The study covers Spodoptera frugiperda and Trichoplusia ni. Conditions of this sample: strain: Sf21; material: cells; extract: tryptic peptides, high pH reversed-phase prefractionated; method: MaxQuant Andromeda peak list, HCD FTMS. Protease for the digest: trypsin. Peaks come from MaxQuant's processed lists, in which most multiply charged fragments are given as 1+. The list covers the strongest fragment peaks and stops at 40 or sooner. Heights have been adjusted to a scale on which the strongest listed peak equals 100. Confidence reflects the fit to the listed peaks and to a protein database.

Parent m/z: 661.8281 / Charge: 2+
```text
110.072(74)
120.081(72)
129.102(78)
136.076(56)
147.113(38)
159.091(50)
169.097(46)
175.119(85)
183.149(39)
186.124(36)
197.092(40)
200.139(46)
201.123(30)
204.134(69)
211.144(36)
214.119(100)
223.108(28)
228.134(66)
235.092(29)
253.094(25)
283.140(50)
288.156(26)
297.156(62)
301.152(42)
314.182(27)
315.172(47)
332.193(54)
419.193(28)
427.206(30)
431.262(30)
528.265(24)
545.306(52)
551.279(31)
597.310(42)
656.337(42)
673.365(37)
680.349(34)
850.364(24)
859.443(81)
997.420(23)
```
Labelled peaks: 147.113 (y1+ +K), 204.134 (y2+ +G), 332.193 (y3+ +Q), 431.262 (y4+ +V), 545.306 (y5+ +N), 673.365 (y6+ +Q), 859.443 (y7+ +W), 214.119 (b2+ +VN), 301.152 (b3+ +S), 129.102 (y1-H2O+), 314.182 (y3-H2O+), 656.337 (y6-NH3+), 197.092 (b2-NH3+), 283.140 (b3-H2O+), 186.124 (a2+), 200.139 (int(VQ-CO)), 228.134 (int(VQ)), 136.076 (Imm-Y), 159.091 (Imm-W)
Best hit: VNSYWQNVQGK
P(correct): 0.99
Alternatives: -
Modifications: none | Elemental formula: C59H87N17O18 | Calculated monoisotopic mass: 1321.6415 Da | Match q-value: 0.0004 | Precursor neutral mass: 1321.642 Da | Residues whose order the peaks leave open: V1-N2